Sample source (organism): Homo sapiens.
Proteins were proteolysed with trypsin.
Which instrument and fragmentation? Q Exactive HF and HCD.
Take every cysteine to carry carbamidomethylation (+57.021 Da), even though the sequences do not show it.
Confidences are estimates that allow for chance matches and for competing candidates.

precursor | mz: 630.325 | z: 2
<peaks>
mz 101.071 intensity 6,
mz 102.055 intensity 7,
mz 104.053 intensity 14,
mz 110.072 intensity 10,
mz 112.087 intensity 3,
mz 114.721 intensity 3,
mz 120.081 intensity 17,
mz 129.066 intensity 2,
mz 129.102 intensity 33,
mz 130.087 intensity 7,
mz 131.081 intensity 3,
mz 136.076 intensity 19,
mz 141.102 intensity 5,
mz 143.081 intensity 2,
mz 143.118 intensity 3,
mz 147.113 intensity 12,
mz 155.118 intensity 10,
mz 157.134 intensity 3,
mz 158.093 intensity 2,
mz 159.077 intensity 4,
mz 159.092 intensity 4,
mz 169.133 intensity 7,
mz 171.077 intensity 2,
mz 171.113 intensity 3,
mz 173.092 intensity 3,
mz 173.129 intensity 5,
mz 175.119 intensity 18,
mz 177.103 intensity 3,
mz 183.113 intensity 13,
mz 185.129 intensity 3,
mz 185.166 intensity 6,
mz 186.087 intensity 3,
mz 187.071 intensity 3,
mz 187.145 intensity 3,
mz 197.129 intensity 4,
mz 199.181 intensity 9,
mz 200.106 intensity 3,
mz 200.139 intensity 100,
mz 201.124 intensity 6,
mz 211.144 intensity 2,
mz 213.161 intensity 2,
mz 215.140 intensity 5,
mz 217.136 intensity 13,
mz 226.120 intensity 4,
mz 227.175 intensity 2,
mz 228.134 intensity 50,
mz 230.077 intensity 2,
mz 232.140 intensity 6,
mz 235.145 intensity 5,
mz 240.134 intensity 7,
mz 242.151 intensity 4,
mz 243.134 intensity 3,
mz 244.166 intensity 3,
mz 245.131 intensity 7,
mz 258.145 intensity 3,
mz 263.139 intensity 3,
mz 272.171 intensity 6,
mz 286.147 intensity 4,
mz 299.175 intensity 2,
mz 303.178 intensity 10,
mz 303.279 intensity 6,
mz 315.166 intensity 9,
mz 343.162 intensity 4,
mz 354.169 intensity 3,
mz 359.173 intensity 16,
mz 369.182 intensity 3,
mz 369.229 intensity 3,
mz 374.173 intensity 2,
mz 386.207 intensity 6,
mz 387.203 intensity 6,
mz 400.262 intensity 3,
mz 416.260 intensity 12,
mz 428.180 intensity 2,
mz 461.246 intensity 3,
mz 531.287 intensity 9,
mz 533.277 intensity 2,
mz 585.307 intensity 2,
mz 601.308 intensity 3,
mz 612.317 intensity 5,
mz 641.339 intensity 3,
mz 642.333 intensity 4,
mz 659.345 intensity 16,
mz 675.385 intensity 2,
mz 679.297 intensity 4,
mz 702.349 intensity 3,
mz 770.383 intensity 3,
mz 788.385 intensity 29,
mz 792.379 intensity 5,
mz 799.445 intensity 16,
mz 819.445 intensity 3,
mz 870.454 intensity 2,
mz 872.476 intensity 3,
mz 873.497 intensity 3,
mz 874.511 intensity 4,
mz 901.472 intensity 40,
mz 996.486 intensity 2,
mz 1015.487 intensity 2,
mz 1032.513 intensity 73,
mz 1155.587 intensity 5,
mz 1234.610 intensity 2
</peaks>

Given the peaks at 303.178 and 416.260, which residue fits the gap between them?
Observed difference: 113.082. Matching residue: leucine or isoleucine (L/I). Residue mass: 113.084.

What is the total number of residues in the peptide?
Residues: 11.

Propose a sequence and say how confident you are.
NIMLEQDIAGR
Match probability: 0.99

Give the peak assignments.
* 101.071 = imm. Q
* 102.055 = imm. E
* 104.053 = imm. M
* 112.087 = imm. R-NH3
* 129.066 = int AG
* 157.134 = int IA-CO
* 158.093 = y1-NH3
* 175.119 = y1
* 185.129 = int IA
* 200.139 = a2
* 215.140 = int LE-CO
* 217.136 = int IM-CO
* 228.134 = b2
* 232.140 = y2
* 242.151 = int IAG
* 243.134 = int LE
* 245.131 = int IM
* 286.147 = y3-NH3
* 303.178 = y3
* 359.173 = b3
* 374.173 = int MLE
* 416.260 = y4
* 531.287 = y5
* 601.308 = b5
* 641.339 = y6-H2O
* 659.345 = y6
* 770.383 = y7-H2O
* 788.385 = y7
* 901.472 = y8
* 1015.487 = y9-NH3
* 1032.513 = y9

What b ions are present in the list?
b2, b3 and b5.